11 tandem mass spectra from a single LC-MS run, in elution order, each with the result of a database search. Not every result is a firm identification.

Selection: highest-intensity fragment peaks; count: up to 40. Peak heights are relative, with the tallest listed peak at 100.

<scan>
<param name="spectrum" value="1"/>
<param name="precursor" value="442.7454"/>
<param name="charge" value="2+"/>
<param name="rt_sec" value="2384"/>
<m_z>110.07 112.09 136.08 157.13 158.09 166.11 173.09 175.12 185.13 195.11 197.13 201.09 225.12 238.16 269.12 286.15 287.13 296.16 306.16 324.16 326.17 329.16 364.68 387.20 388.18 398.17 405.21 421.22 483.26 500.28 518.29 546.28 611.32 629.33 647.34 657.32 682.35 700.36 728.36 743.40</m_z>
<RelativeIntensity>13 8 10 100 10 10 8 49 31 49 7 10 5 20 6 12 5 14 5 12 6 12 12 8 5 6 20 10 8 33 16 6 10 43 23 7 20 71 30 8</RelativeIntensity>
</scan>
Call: no peptide assigned

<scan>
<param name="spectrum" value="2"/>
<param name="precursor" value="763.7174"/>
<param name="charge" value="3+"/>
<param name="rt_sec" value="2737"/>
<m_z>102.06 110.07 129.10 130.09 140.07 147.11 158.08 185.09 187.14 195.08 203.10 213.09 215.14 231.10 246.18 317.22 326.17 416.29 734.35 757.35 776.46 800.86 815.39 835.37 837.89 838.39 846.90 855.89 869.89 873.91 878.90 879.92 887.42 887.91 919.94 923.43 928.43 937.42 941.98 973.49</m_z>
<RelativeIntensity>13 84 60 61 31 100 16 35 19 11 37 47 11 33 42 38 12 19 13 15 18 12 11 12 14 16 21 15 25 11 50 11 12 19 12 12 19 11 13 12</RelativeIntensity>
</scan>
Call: ETIEEIREM[Oxidation]QTHSSSVVAVK
How sure: 0.85
PTMs: oxidation on M9; Precursor error: -0.6 ppm; Intensity explained: 72%
Ion assignments: 102.06 -> a1+; 110.07 -> immonium H; 129.10 -> y1-H2O+; 130.09 -> y1-NH3+; 147.11 -> y1+; 187.14 -> int(TI-CO); 203.10 -> a2+; 213.09 -> b2-H2O+; 215.14 -> int(TI); 231.10 -> b2+; 246.18 -> y2+; 317.22 -> y3+; 326.17 -> b3-H2O+; 416.29 -> y4+; 757.35 -> b12++; 776.46 -> y8+; 800.86 -> b13++; 835.37 -> b14-H2O++; 878.90 -> b15-H2O++; 887.91 -> b15++; 928.43 -> b16-H2O++; 973.49 -> y17++

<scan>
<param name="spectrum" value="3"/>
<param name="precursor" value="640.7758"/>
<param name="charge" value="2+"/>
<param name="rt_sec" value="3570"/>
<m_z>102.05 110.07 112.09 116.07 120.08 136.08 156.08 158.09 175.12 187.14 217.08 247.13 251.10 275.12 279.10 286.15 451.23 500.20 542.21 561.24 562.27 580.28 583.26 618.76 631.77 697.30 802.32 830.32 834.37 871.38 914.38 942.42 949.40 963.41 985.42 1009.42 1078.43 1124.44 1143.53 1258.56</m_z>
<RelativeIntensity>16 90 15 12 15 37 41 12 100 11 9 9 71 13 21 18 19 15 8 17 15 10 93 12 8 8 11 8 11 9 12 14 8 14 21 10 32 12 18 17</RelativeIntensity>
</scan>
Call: DYATVEEFER and a sodium ion in place of a proton (+21.982 Da), position not fixed by the fragments
How sure: 0.35
Ion assignments: 102.05 -> immonium E; 112.09 -> immonium R-NH3; 120.08 -> immonium F; 136.08 -> immonium Y; 158.09 -> y1-NH3+; 175.12 -> y1+; 286.15 -> y2-H2O+; 451.23 -> y3+; 562.27 -> y4-H2O+; 580.28 -> y4+; 631.77 -> parent-H2O++; 802.32 -> a7+; 830.32 -> b7+; 1143.53 -> y9+

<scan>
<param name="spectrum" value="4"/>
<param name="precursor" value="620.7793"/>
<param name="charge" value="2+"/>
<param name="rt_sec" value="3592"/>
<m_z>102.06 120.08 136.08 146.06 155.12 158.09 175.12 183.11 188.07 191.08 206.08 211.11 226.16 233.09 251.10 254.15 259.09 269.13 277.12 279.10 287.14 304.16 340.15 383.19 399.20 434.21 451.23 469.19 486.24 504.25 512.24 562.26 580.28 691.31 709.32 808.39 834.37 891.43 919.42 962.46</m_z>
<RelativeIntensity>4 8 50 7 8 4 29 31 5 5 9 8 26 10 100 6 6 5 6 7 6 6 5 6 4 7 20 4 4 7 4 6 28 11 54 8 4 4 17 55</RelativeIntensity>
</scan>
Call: DYAT[Dehydrated]VEEFER
How sure: 0.90
PTMs: dehydration on T4; Precursor error: +2.6 ppm; Intensity explained: 79%
Ion assignments: 102.06 -> immonium E; 120.08 -> immonium F; 136.08 -> immonium Y; 155.12 -> int(T[Dehydrated]V-CO); 158.09 -> y1-NH3+; 175.12 -> y1+; 183.11 -> int(T[Dehydrated]V); 251.10 -> a2+; 254.15 -> int(AT[Dehydrated]V); 259.09 -> int(EE); 277.12 -> int(EF); 279.10 -> b2+; 287.14 -> y2-NH3+; 304.16 -> y2+; 383.19 -> int(AT[Dehydrated]VE); 434.21 -> y3-NH3+; 451.23 -> y3+; 562.26 -> y4-H2O+; 580.28 -> y4+; 691.31 -> y5-H2O+; 709.32 -> y5+; 808.39 -> y6+; 891.43 -> y7+; 962.46 -> y8+

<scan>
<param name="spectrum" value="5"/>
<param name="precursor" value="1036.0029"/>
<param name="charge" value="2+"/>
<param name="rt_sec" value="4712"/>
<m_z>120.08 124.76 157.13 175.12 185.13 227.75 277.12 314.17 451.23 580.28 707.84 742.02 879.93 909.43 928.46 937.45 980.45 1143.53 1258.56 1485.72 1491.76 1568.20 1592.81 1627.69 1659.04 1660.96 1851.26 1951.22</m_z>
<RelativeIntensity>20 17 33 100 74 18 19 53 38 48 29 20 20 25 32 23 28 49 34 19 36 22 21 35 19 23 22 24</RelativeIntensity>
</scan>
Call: LAELTERDYATVEEFER
How sure: 0.99
PTMs: none; Precursor error: +0.3 ppm; Intensity explained: 72%
Ion assignments: 120.08 -> immonium F; 157.13 -> a2+; 175.12 -> y1+; 185.13 -> b2+; 277.12 -> int(EF); 314.17 -> b3+; 451.23 -> y3+; 580.28 -> y4+; 707.84 -> y11++; 909.43 -> y7+; 928.46 -> b8+; 980.45 -> y8+; 1143.53 -> y9+; 1258.56 -> y10+; 1491.76 -> b13+; 1627.69 -> y13-NH3+

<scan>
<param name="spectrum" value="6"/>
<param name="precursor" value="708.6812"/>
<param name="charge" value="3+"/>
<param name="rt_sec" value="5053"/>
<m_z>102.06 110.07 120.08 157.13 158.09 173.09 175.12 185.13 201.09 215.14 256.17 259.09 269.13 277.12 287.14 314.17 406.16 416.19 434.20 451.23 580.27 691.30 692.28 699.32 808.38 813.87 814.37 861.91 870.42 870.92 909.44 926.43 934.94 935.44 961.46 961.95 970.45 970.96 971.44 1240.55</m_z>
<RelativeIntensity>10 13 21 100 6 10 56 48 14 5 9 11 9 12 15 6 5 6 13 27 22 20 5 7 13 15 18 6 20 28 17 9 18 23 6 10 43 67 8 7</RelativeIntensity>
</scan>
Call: ALAELTERD[Dehydrated]YATVEEFER
How sure: 0.70
Not ruled out: ALAELT[Dehydrated]ERDYATVEEFER (prob. 0.10); ALAELTE[Dehydrated]RDYATVEEFER (prob. 0.10)
These differ only in where the modification sits.
Ion assignments for the first candidate: 102.06 -> immonium E; 120.08 -> immonium F; 157.13 -> a2+; 158.09 -> y1-NH3+; 173.09 -> int(AT); 175.12 -> y1+; 185.13 -> b2+; 201.09 -> int(AE); 215.14 -> int(LT); 256.17 -> b3+; 259.09 -> int(EE); 277.12 -> int(EF); 287.14 -> y2-NH3+; 314.17 -> int(LAE); 406.16 -> int(EEF); 434.20 -> y3-NH3+; 451.23 -> y3+; 580.27 -> y4+; 691.30 -> y5-H2O+; 692.28 -> y5-NH3+; 808.38 -> y6+; 813.87 -> y13++; 814.37 -> y13++ 13C; 861.91 -> y14-NH3++; 870.42 -> y14++; 870.92 -> y14++ 13C; 909.44 -> y7+; 934.94 -> y15++; 935.44 -> y15++ 13C; 961.46 -> y16-H2O++; 961.95 -> y16-H2O++ 13C; 970.45 -> y16++; 970.96 -> y16++ 13C; 1240.55 -> y10+

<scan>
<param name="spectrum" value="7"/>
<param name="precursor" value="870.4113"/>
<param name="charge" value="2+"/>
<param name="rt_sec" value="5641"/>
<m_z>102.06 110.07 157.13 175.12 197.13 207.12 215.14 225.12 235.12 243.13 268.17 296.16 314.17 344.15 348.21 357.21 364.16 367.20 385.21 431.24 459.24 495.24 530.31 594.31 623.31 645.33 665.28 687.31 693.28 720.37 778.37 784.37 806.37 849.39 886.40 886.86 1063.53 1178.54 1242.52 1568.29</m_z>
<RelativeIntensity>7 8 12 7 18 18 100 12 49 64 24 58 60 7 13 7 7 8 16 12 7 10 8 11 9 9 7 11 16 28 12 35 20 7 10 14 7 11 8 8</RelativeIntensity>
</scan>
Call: ELAAIDDVEPHLM[Oxidation]VDG
How sure: 0.85
PTMs: oxidation on M13; Precursor error: -0.2 ppm; Intensity explained: 69%
Ion assignments: 102.06 -> a1+; 110.07 -> immonium H; 207.12 -> int(PH-CO); 215.14 -> a2+; 225.12 -> b2-H2O+; 235.12 -> int(PH); 243.13 -> b2+; 296.16 -> b3-H2O+; 314.17 -> b3+; 344.15 -> int(IDD); 364.16 -> int(EPH); 367.20 -> b4-H2O+; 385.21 -> b4+; 495.24 -> int(PHLM[Oxidation]); 594.31 -> int(PHLM[Oxidation]V); 687.31 -> y6+; 720.37 -> y7-CH4SO+; 784.37 -> y7+; 1178.54 -> y11-CH4SO+

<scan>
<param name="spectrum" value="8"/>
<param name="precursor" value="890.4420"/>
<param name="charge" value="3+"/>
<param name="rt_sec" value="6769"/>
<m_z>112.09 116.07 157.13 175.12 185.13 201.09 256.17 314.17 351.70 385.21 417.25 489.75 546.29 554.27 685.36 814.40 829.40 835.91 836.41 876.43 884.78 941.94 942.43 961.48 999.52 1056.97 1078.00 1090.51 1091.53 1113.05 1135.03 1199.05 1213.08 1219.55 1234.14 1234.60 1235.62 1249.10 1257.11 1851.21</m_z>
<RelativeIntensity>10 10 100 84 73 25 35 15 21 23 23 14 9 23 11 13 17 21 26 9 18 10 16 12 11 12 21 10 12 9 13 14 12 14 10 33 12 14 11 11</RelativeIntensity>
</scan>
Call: no reliable match

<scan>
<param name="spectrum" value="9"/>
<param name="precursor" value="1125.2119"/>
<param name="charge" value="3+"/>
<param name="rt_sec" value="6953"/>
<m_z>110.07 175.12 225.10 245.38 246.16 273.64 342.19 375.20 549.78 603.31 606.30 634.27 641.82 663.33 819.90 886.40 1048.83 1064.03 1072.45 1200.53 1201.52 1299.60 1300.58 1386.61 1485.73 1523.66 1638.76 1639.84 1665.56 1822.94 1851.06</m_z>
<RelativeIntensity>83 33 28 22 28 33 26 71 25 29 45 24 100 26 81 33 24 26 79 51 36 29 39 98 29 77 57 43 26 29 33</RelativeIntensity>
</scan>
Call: RANPSHASLYNALQDVLHSVQGEAD[Dehydrated]DLDEAR
How sure: 0.40
Not ruled out: RANPSHASLYNALQDVLHSVQGEADD[Dehydrated]LDEAR (prob. 0.40)
These differ only in where the modification sits.
Ion assignments for the first candidate: 110.07 -> immonium H; 175.12 -> y1+; 225.10 -> int(SH); 246.16 -> y2+; 342.19 -> b3+; 375.20 -> y3+; 603.31 -> y5+; 606.30 -> b11++; 641.82 -> b12++; 663.33 -> b6+; 819.90 -> b15++; 886.40 -> y8+; 1072.45 -> y10+; 1200.53 -> y11+; 1299.60 -> y12+; 1386.61 -> y13+; 1523.66 -> y14+

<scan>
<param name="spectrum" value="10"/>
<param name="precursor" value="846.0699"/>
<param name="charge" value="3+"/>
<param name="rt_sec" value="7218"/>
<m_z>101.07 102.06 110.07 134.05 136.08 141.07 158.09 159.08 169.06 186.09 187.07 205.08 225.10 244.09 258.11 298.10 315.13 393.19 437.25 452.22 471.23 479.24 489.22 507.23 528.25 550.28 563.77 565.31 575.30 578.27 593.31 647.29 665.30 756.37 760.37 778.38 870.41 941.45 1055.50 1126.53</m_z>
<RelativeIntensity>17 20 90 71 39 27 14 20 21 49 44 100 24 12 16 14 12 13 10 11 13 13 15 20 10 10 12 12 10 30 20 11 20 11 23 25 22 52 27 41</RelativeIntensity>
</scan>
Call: ANPSHASLYNALQDVLHSVQGEAD
How sure: 0.90
PTMs: none; Precursor error: -4.4 ppm; Intensity explained: 93%
Ion assignments: 101.07 -> immonium Q; 102.06 -> immonium E; 110.07 -> immonium H; 134.05 -> y1+; 136.08 -> immonium Y; 141.07 -> int(AS-H2O); 158.09 -> a2+; 159.08 -> int(AS); 169.06 -> b2-NH3+; 186.09 -> b2+; 187.07 -> y2-H2O+; 205.08 -> y2+; 225.10 -> int(SH); 244.09 -> int(QD); 258.11 -> int(GEA); 315.13 -> int(QGE); 393.19 -> int(PSHA); 437.25 -> int(VLHS); 452.22 -> int(HSVQ); 471.23 -> b9++; 479.24 -> a5+; 489.22 -> b5-H2O+; 507.23 -> b5+; 528.25 -> b10++; 550.28 -> a6+; 563.77 -> b11++; 578.27 -> b6+; 593.31 -> int(PSHASL); 647.29 -> b7-H2O+; 665.30 -> b7+; 760.37 -> b8-H2O+; 778.38 -> b8+; 941.45 -> b9+; 1055.50 -> b10+; 1126.53 -> b11+

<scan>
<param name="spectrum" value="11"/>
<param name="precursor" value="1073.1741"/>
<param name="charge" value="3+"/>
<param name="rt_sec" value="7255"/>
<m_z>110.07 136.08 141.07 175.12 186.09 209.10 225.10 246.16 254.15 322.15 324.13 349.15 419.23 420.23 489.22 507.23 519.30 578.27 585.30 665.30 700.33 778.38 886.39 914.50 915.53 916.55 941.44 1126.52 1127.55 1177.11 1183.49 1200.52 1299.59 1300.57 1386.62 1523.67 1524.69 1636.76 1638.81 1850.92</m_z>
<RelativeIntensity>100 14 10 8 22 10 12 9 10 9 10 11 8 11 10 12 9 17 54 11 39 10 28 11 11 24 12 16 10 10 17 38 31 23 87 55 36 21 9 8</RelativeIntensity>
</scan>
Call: ANPSHASLYNALQDVLHSVQGEADDLD[Dehydrated]EAR
How sure: 0.65
Not ruled out: ANPSHASLYNALQDVLHSVQGEADDLDE[Dehydrated]AR (prob. 0.25)
These differ only in where the modification sits.
Ion assignments for the first candidate: 110.07 -> immonium H; 136.08 -> immonium Y; 175.12 -> y1+; 186.09 -> b2+; 209.10 -> int(HA); 225.10 -> int(SH); 246.16 -> y2+; 322.15 -> int(PSH); 349.15 -> int(YNA); 489.22 -> b5-H2O+; 507.23 -> b5+; 578.27 -> b6+; 585.30 -> y5+; 665.30 -> b7+; 700.33 -> y6+; 778.38 -> b8+; 886.39 -> y8+; 941.44 -> b9+; 1126.52 -> b11+; 1183.49 -> y11-NH3+; 1200.52 -> y11+; 1299.59 -> y12+; 1386.62 -> y13+; 1523.67 -> y14+; 1636.76 -> y15+

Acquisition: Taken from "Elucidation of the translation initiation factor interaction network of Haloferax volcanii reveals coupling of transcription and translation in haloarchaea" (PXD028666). Biological source: Haloferax volcanii. Sample conditions: material: cytoplasmic extract, nickel affinity eluate; extract: His6-tag co-affinity isolation, tryptic digest. The digestion used trypsin. MS instrument: LTQ Orbitrap Velos | fragmentation: HCD.